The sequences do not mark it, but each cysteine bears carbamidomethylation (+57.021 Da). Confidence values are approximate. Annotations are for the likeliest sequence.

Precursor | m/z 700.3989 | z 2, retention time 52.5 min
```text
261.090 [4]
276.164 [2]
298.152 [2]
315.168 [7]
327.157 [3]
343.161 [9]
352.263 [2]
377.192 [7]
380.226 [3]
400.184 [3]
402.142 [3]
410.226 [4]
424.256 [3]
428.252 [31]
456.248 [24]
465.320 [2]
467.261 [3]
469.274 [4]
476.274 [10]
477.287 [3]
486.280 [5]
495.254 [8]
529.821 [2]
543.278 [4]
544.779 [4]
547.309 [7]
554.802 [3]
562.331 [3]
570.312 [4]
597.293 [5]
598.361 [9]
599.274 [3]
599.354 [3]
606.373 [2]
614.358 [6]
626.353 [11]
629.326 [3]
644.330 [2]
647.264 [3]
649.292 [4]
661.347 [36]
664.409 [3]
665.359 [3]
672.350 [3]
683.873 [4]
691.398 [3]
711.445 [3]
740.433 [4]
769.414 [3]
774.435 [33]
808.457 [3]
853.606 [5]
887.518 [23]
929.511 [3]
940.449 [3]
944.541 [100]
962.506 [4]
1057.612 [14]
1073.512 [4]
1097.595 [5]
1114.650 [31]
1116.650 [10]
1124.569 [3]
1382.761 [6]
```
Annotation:
m/z 476.274: y(4)
m/z 495.254: b(6)-NH3
m/z 547.309: y(5)
m/z 614.358: y(12)++
m/z 644.330: y(6)-NH3
m/z 661.347: y(6)
m/z 691.398: precursor-NH3++
m/z 774.435: y(7)
m/z 887.518: y(8)
m/z 944.541: y(9)
m/z 1057.612: y(10)
m/z 1114.650: y(11)
Suggested sequence: NGLGIGILNAVTEK picked at isotope +1
Match confidence: 60%
Other candidates: GERIGIIGKNGTGK (confidence 25%)
Different peptides fit this precursor.
Precursor neutral mass: 1398.783 Da (M+1 peak)

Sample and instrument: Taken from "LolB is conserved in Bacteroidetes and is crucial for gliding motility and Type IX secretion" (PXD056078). The sample was sourced from Flavobacterium johnsoniae. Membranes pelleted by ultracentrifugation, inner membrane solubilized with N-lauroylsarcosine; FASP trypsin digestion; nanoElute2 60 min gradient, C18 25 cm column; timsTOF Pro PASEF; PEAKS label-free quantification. Digestion protease: trypsin. Mass spectrometer: timsTOF Pro.